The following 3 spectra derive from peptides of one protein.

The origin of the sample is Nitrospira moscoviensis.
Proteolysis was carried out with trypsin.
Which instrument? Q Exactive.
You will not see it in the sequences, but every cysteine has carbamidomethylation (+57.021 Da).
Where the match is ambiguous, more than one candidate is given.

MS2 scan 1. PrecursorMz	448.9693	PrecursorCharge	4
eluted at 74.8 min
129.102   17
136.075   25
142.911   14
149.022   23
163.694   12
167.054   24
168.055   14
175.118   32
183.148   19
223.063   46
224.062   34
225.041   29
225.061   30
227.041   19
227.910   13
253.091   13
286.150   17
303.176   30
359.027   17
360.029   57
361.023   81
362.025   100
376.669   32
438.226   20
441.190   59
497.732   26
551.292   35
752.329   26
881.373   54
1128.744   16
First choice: DHDRLDELFTTFQR
Probability: 99%
Not ruled out: none close
Fragment annotation: 175.118 = y1, 253.091 = b2, 286.150 = y2-NH3, 303.176 = y2, 376.669 = b6 2+, 441.190 = b7 2+, 497.732 = b8 2+, 551.292 = y4, 752.329 = b6, 881.373 = b7

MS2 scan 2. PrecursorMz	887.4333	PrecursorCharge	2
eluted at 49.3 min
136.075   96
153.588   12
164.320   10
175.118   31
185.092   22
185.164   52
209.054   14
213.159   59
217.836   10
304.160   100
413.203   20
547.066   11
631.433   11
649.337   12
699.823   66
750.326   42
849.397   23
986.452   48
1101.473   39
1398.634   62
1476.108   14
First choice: VLYPSIDHVTTEDER
Probability: 99%
Not ruled out: none close
Fragment annotation: 136.075 = immonium Y, 175.118 = y1, 185.092 = PS internal, 185.164 = a2, 213.159 = b2, 304.160 = y2, 413.203 = PSID internal, 699.823 = y12 2+, 750.326 = y6, 849.397 = y7, 986.452 = y8, 1101.473 = y9, 1398.634 = y12

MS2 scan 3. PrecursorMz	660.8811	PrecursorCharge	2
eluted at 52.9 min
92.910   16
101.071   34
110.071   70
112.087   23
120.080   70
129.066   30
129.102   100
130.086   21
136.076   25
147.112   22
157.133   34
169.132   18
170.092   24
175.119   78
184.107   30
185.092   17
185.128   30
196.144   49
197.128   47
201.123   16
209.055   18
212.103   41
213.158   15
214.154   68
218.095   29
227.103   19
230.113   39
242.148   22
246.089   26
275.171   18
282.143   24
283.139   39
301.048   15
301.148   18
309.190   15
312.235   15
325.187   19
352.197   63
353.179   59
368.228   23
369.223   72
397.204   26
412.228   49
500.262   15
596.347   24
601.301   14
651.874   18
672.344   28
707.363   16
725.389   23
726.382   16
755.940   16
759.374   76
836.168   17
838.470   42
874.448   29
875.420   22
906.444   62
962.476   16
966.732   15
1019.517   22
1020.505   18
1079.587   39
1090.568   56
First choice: QIGALLEAIHQK
Probability: 99%
Not ruled out: none close
Fragment annotation: 101.071 = a1, 110.071 = immonium H, 129.102 = y1-H2O, 130.086 = y1-NH3, 147.112 = y1, 214.154 = a2, 242.148 = b2, 275.171 = y2, 282.143 = b3-NH3, 352.197 = b4-H2O, 353.179 = b4-NH3, 412.228 = y3, 596.347 = y5, 651.874 = prec-H2O 2+, 725.389 = y6, 838.470 = y7

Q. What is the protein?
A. Hemerythrin-like domain-containing protein (NITMOv2_3944, A0A0K2GHI6).

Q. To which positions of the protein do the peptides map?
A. DHDRLDELFTTFQR (14-27), QIGALLEAIHQK (83-94), VLYPSIDHVTTEDER (123-137).

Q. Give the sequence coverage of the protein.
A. 41/161 residues (25%).